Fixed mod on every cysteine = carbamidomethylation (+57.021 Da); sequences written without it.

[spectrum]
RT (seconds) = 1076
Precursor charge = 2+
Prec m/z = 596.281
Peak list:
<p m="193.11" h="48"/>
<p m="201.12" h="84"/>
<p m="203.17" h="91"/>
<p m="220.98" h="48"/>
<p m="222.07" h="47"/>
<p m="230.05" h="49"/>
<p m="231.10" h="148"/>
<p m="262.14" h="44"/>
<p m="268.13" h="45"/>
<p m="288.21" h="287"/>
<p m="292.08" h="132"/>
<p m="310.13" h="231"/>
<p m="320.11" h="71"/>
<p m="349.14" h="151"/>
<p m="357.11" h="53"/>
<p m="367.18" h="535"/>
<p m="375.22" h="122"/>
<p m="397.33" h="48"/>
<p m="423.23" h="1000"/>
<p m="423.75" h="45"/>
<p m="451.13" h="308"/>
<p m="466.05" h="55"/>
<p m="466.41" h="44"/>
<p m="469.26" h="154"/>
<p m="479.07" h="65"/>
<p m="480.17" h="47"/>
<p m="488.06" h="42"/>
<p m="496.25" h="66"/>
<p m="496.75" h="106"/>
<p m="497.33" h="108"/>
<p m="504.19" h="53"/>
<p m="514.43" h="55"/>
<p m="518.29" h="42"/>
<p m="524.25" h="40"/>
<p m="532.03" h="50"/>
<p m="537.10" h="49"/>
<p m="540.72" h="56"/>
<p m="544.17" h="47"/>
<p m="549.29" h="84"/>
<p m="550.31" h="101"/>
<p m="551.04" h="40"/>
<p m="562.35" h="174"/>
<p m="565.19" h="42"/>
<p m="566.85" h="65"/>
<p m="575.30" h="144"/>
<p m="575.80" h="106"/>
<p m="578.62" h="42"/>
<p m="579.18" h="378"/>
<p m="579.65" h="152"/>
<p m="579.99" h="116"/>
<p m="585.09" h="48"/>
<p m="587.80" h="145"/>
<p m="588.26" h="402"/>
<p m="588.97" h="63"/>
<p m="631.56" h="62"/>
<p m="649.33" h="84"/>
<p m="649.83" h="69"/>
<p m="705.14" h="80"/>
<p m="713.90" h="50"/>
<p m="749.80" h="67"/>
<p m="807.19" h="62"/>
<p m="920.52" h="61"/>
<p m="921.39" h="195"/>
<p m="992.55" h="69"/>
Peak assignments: 262.14 = y2; 349.14 = y3; 549.29 = y5; 920.52 = y9; 201.12 = b2; 514.43 = b6; 423.23 = y8-H2O²⁺; 497.33 = b6-NH3; 588.26 = prec-NH3²⁺
Possible peptides:
1. LSAGGQEAESSR [almost certain, 98%]
Modified residues: none
Chemical formula: C46H78N16O21
Monoisotopic mass: 1190.5527 Da
Cleavages seen: 6 of 11
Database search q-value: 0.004
Protein match: Calmodulin (AB1Y20_003861, A0AB34J7S2)
Location: 178-189
Precursor neutral mass: 1190.547 Da
Order taken from the database: L1-S2, G4-Q6, A8-E9, S11-R12

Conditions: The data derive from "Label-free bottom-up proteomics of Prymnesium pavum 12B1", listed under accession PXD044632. The specimen is from Prymnesium parvum. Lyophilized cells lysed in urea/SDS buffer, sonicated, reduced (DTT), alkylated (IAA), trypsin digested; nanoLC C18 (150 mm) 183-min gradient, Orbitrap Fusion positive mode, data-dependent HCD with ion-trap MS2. The sample: strain: 12B1; material: lyophilized cell pellet; extract: tryptic peptides (urea/SDS lysate). For digestion, trypsin was used. For these measurements the instrument was Orbitrap Fusion and fragmentation was done by CID. Expect fragment mass errors of up to 0.5 m/z.